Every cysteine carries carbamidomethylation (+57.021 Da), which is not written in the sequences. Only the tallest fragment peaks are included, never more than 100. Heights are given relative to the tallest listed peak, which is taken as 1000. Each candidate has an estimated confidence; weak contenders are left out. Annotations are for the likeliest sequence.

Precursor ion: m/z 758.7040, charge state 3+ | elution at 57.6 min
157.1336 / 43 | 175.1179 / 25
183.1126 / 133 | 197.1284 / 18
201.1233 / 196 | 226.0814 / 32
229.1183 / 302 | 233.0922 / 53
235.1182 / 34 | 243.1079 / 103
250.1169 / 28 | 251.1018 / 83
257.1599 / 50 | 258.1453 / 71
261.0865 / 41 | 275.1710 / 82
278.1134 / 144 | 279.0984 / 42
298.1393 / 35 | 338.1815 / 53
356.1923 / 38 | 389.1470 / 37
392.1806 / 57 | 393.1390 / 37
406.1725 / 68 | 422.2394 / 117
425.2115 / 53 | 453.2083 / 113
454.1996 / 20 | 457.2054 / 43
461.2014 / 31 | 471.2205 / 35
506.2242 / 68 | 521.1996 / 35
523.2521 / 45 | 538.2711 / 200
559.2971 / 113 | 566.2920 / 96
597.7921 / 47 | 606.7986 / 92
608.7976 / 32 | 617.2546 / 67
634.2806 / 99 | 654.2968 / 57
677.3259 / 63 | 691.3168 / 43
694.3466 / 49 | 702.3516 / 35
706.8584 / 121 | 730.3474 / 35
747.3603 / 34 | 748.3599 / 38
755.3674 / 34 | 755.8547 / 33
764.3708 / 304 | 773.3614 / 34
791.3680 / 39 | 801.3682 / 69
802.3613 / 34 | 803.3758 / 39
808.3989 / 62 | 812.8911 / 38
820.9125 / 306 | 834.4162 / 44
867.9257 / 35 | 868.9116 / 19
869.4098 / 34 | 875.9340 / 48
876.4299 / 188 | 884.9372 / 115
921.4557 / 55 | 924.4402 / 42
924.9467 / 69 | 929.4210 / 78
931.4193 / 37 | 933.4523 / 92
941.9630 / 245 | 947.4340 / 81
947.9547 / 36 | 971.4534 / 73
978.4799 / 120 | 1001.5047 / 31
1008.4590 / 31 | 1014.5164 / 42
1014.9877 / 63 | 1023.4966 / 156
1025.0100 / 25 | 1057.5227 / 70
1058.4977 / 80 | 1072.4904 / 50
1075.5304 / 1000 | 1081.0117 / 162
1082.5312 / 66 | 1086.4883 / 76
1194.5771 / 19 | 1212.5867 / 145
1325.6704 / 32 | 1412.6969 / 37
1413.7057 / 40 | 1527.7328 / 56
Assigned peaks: a2 201.1233; b2 229.1183; internal HP 235.1182; internal NQ 243.1079; internal YN-CO 250.1169; internal DY-CO 251.1018; y2-H2O 257.1599; y2-NH3 258.1453; y2 275.1710; internal YN 278.1134; internal DY 279.0984; internal SLH 338.1815; internal NQI 356.1923; b3 392.1806; internal DYN 393.1390; internal YNQ 406.1725; y3 422.2394; internal DSLH 453.2083; internal NQID 471.2205; b4 506.2242; internal DYNQ 521.1996; y9²⁺ 538.2711; y4 559.2971; y10-H2O²⁺ 597.7921; y10²⁺ 606.7986; b5-NH3 617.2546; b5 634.2806; internal PGSFQH 654.2968; b12²⁺ 677.3259; y12²⁺ 706.8584; b6-NH3 730.3474; b6 747.3603; y13-H2O²⁺ 755.3674; y13-NH3²⁺ 755.8547; y13²⁺ 764.3708; y14²⁺ 820.9125; y6 834.4162; y15-H2O²⁺ 875.9340; y15-NH3²⁺ 876.4299; y15²⁺ 884.9372; y7 921.4557; b8-H2O 931.4193; y16-NH3²⁺ 933.4523; y16²⁺ 941.9630; y8 978.4799; y17-NH3²⁺ 1014.9877; y17²⁺ 1023.4966; y9-H2O 1057.5227; y9-NH3 1058.4977; y18-NH3²⁺ 1072.4904; y9 1075.5304; y18²⁺ 1081.0117; y10-H2O 1194.5771; y10 1212.5867; y11 1325.6704; y12 1412.6969; y12 M+1 1413.7057; y13 1527.7328
Best candidate: LDYNQIDSLHPGSFQHFQK
Confidence: 99%
Also possible: n/a
PTMs: none
Precursor error: +1.6 ppm
Explained intensity: 76%
Cleavages seen: 16 of 18
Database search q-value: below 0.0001

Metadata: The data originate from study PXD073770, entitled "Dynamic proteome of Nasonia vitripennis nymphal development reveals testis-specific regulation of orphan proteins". Sample from Nasonia vitripennis. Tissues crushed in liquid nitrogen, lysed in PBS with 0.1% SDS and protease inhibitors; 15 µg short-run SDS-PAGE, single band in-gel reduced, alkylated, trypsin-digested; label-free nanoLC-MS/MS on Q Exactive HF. Digestion protease: trypsin. Measurements were performed with Q Exactive HF as the instrument.